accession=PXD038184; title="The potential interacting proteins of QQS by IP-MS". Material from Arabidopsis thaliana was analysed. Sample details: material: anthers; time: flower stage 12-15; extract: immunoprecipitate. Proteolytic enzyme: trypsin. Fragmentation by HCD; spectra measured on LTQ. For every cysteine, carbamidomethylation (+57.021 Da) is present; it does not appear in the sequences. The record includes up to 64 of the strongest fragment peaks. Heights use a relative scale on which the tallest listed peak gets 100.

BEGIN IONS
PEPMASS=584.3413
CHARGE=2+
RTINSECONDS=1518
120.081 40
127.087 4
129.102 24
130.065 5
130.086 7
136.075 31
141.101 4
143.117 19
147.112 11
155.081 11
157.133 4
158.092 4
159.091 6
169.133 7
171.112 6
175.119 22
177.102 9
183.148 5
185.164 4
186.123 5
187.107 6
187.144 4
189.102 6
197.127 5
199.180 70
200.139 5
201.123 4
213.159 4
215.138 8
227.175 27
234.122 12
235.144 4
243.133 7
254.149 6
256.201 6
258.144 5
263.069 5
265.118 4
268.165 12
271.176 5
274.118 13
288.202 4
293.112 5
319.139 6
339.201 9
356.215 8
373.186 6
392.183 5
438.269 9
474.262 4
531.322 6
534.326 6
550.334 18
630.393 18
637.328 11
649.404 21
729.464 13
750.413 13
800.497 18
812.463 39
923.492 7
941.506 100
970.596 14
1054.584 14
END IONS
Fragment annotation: 175.119 = y1, 288.202 = y2, 550.334 = y4, 649.404 = y5, 812.463 = y6, 941.506 = y7, 1054.584 = y8, 227.175 = b2, 356.215 = b3, 158.092 = y1-NH3, 271.176 = y2-NH3, 923.492 = y7-H2O, 199.180 = a2, 185.164 = int(VL-CO), 213.159 = int(VL), 215.138 = int(IE-CO), 243.133 = int(IE), 265.118 = int(EY-CO), 293.112 = int(EY), 392.183 = int(EYV), 136.075 = Imm-Y
Suggested sequence: IIEYVYVLR
Certainty: confident, 99%
Close rivals: none in contention
Mods: none | Calculated monoisotopic mass: 1166.6699 Da | Mass error: -1.6 ppm | Intensity explained: 51% | Bonds covered: 7 of 8 | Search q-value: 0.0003
Further peaks fit a co-eluting peptide: VPGLAVVIVGSR [z=2] - 197.127 = b2, 254.149 = b3, 438.269 = b5, 531.322 = y5, 630.393 = y6, 729.464 = y7, 800.497 = y8, 970.596 = y10